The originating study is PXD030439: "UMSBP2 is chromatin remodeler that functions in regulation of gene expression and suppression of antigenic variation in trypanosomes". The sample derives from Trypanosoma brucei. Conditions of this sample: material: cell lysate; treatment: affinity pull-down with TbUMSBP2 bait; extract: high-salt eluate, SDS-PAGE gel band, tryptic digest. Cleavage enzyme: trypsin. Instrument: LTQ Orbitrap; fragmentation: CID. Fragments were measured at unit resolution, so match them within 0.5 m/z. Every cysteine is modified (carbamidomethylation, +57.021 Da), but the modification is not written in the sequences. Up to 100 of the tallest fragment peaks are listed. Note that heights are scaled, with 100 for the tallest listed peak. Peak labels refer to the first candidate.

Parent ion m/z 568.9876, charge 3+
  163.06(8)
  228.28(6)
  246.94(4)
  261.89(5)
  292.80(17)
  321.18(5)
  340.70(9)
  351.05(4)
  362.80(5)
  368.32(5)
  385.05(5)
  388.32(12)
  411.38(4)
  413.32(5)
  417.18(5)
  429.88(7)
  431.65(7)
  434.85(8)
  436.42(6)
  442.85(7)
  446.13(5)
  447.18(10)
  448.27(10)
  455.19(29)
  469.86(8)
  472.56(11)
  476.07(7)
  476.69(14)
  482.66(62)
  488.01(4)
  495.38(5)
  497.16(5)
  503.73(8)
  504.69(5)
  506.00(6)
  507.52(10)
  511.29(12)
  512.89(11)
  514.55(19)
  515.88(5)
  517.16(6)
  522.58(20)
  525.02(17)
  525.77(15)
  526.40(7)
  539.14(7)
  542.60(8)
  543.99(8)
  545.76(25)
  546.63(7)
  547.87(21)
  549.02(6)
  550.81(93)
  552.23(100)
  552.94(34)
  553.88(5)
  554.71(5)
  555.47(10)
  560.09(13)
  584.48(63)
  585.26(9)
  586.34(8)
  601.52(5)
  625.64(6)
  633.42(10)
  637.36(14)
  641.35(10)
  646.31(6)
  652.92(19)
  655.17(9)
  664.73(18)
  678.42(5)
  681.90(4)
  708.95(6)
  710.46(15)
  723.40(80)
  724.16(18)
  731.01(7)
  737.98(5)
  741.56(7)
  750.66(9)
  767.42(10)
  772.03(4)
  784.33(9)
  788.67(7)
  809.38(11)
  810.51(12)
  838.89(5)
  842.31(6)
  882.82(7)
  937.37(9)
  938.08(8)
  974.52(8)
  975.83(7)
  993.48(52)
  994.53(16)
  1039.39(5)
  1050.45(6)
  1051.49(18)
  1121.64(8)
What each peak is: 228.28 b2, 292.80 y5++, 448.27 a4, 525.77 b9++, 552.23 b10-H2O++, 584.48 y5, 637.36 y6-H2O, 655.17 y6, 708.95 b13++, 937.37 b8, 1121.64 b10
Interpretation: KVFTQSFVLAPTPNR (highly likely, 95%)
PTMs: none | Error: +3.0 ppm | Share of listed intensity explained: 19% | Backbone bonds with an ion: 5 of 14 | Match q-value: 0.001 | Precursor neutral mass: 1703.941 Da